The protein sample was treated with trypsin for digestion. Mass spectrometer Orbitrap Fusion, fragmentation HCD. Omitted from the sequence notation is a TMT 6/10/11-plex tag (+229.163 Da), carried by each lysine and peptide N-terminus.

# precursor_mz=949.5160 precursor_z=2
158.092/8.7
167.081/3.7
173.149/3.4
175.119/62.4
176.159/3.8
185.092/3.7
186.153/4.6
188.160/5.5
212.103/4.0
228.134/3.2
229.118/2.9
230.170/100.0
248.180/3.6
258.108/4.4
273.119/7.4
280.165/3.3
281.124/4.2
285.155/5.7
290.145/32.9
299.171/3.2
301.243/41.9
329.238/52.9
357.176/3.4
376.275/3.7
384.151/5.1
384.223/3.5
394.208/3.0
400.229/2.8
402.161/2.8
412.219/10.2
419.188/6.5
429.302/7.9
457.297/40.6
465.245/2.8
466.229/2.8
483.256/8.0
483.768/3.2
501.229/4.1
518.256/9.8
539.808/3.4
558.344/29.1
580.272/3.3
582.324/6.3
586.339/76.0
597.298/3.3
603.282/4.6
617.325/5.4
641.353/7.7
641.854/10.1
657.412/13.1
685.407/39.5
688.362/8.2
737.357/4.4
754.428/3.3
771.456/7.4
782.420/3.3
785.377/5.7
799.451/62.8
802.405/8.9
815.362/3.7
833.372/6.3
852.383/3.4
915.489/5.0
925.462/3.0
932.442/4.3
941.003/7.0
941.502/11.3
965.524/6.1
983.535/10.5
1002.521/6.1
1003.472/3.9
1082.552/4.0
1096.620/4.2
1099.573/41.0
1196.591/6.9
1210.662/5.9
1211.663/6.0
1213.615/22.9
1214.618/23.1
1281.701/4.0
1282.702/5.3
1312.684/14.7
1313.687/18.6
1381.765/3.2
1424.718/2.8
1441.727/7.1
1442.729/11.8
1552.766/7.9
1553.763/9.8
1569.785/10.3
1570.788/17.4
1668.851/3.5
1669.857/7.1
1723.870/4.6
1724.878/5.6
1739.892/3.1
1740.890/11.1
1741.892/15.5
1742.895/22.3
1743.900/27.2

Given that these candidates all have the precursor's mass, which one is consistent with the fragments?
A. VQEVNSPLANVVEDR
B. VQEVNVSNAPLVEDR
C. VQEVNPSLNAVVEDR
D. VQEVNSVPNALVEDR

C, sequence VQEVNPSLNAVVEDR. Tally of matched b and y ions: 20 for A, 14 for B, 23 for C and 14 for D.

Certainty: confident, 99%
Interpreted peaks: y1 +R (175.12); y2 +D (290.15); y3 +E (419.19); y4 +V (518.26); y5 +V (617.33); y6 +A (688.36); y7 +N (802.41); y8 +L (915.49); y9 +S (1002.52); y10 +P (1099.57); y11 +N (1213.62); y12 +V (1312.68); y13 +E (1441.73); y14 +Q (1569.79); b1 +V (329.24); b2 +Q (457.30); b3 +E (586.34); b4 +V (685.41); b5 +N (799.45); b7 +PS (983.54); b8 +L (1096.62); b9 +N (1210.66); b10 +A (1281.70); y1-NH3 (158.09); y2-NH3 (273.12); y3-NH3 (402.16); y4-NH3 (501.23); y7-NH3 (785.38); y10-NH3 (1082.55); y11-NH3 (1196.59); y14-NH3 (1552.77); b5-NH3 (782.42); b7-H2O (965.52); a1 (301.24); a2 (429.30); a3 (558.34); a4 (657.41); a5 (771.46); parent-NH3++ (941.00); internal PS-H2O (167.08); internal PS (185.09); internal NP (212.10); internal LN (228.13); internal EV (229.12); internal QE (258.11); internal NAV (285.16); internal LNA (299.17); internal QEV (357.18); internal NAVV (384.22); internal NPSL (412.22); internal PSLNA (483.26); internal PSLNAV (582.32); whole tag (230.17); parent-NH3++ isotope (941.50); b9 isotope (1211.66); y11 isotope (1214.62); b10 isotope (1282.70); y12 isotope (1313.69); y13 isotope (1442.73); y14-NH3 isotope (1553.76); y14 isotope (1570.79)